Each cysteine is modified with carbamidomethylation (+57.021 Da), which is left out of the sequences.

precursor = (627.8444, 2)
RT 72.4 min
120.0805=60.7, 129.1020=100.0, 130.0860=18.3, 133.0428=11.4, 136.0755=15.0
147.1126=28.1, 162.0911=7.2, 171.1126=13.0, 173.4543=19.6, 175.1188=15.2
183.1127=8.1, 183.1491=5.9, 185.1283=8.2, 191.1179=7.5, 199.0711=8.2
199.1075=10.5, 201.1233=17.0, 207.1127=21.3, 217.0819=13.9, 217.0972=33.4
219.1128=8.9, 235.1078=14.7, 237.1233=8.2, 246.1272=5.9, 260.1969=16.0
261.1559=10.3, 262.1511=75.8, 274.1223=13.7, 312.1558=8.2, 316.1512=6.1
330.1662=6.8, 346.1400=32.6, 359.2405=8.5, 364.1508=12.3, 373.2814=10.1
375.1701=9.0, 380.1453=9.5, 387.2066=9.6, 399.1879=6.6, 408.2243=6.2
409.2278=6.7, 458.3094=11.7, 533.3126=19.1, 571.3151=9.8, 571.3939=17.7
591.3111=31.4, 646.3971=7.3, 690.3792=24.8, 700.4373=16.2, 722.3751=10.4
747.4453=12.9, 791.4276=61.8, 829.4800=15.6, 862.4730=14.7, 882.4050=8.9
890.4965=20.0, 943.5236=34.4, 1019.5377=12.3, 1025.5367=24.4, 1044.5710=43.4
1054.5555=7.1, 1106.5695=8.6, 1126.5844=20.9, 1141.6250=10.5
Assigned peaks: 147.1126 (y1) | 260.1969 (y2) | 373.2814 (y3) | 533.3126 (y4) | 646.3971 (y5) | 747.4453 (y6) | 862.4730 (y7) | 1025.5367 (y8) | 1126.5844 (y9) | 722.3751 (b6) | 882.4050 (b7) | 129.1020 (y1-H2O) | 130.0860 (y1-NH3) | 133.0428 (imm. C(cam)) | 136.0755 (imm. Y)
Peptide: KTYDTLCLLK (confident, 99%)
Calculated monoisotopic mass: 1253.6690 Da | Mass error: +4.2 ppm | Share of listed intensity explained: 28% | Cleavages seen: 9 of 9 | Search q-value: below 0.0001 | Taxon: Fusobacterium nucleatum | Neutral mass: 1253.674 Da | Order taken from the database: none
Another precursor seems to contribute: FSEVTVTLDSR/2 at m/z 627.32, with 175.1188 (y1) | 235.1078 (b2) | 262.1511 (y2) | 364.1508 (b3) | 591.3111 (y5) | 690.3792 (y6) | 791.4276 (y7) | 890.4965 (y8) | 1019.5377 (y9) | 1106.5695 (y10)

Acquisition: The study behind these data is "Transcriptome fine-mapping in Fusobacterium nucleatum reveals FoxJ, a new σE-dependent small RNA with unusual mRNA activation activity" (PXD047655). Taxon: Fusobacterium nucleatum subsp. nucleatum ATCC 23726. Recorded for this sample: strain: ATCC 23726; material: cells; genome: NZ_CP028109.1. The enzyme used for digestion was trypsin. The instrument in this experiment was Orbitrap Fusion; ions were fragmented by HCD.